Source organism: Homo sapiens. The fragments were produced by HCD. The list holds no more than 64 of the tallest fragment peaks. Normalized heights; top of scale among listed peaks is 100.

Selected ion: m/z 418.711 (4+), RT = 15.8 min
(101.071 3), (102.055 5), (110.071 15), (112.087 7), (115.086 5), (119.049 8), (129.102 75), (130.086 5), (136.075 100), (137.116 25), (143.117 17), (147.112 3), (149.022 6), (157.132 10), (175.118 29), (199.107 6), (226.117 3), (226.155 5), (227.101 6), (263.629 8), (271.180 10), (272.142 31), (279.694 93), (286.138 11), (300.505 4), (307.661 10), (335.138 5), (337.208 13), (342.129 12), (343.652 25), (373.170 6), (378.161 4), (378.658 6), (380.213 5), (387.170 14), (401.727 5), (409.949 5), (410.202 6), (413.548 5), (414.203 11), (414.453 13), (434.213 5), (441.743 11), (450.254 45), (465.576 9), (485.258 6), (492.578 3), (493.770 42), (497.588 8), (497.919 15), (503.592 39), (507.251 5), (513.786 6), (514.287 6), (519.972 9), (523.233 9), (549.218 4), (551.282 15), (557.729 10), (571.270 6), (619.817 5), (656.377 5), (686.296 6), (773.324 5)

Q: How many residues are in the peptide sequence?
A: Residues: 13.

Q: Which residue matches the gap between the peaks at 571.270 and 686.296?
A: The gap amounts to 115.026; the matching residue is aspartate (D) at residue mass 115.027.

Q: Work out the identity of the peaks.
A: 175.118 [y1] | 279.694 [y4++] | 337.208 [y5++] | 401.727 [y6++] | 450.254 [y7++] | 300.505 [y7+++] | 493.770 [y8++] | 551.282 [y9++] | 619.817 [y10++] | 413.548 [y10+++] | 465.576 [y11+++] | 503.592 [y12+++] | 434.213 [b3] | 571.270 [b4] | 286.138 [b4++] | 686.296 [b5] | 343.652 [b5++] | 773.324 [b6] | 387.170 [b6++] | 557.729 [b9++] | 271.180 [y4-NH3++] | 656.377 [y5-NH3] | 441.743 [y7-NH3++] | 485.258 [y8-NH3++] | 335.138 [b5-NH3++] | 378.161 [b6-H2O++] | 378.658 [b6-NH3++] | 549.218 [b9-NH3++] | 414.453 [prec-NH3++++] | 199.107 [internal-PE-CO] | 227.101 [internal-PE] | 342.129 [internal-PED] | 523.233 [internal-NRHD] | 102.055 [imm(E)] | 110.071 [imm(H)] | 112.087 [imm(R-NH3)] | 136.075 [imm(Y)]

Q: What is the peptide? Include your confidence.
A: YNRHDSPEDVKRR
Confidence: near certain
Could also be: nothing close

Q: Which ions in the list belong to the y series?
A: y1, y4, y5, y6, y7, y8, y9, y10, y11 and y12.

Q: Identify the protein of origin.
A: Stress-induced-phosphoprotein 1 (STIP1, P31948), residues 476 to 488.